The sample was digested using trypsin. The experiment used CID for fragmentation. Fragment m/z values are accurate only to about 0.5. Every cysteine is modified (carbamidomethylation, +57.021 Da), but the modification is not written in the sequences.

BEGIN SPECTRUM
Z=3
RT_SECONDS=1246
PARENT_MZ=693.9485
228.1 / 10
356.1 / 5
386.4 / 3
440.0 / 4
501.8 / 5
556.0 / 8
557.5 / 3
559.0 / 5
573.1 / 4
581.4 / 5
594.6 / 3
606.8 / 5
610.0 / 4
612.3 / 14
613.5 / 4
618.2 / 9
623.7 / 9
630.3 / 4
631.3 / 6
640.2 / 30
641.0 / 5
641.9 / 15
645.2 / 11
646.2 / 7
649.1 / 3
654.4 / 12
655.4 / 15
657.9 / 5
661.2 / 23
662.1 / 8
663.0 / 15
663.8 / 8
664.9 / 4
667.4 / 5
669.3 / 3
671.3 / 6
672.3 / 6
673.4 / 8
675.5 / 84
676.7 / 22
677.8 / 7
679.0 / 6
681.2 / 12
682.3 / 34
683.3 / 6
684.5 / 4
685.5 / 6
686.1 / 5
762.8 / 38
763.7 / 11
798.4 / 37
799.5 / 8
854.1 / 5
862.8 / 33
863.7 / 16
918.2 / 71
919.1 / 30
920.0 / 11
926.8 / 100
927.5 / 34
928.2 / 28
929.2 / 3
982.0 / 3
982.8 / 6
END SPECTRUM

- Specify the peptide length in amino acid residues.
  18 residues.

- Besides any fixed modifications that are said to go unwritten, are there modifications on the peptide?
  Yes. On the peptide: oxidation on M12.

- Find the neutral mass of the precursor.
  Subtract 1.00728 from the m/z and multiply the result by 3: 2078.824 Da.

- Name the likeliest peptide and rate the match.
  VQQEAYDEDDDM(ox)HGGAQR (prob. 99%)

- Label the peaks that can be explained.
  {"501.8": "y9 2+", "623.7": "y11 2+ +ED", "681.2": "y12 2+ +D", "762.8": "y13 2+ +Y", "798.4": "y14 2+ +A", "862.8": "y15 2+ +E", "926.8": "y16 2+ +Q", "661.2": "y17 3+ +Q", "228.1": "b2 +VQ", "556.0": "b5 +QEA"}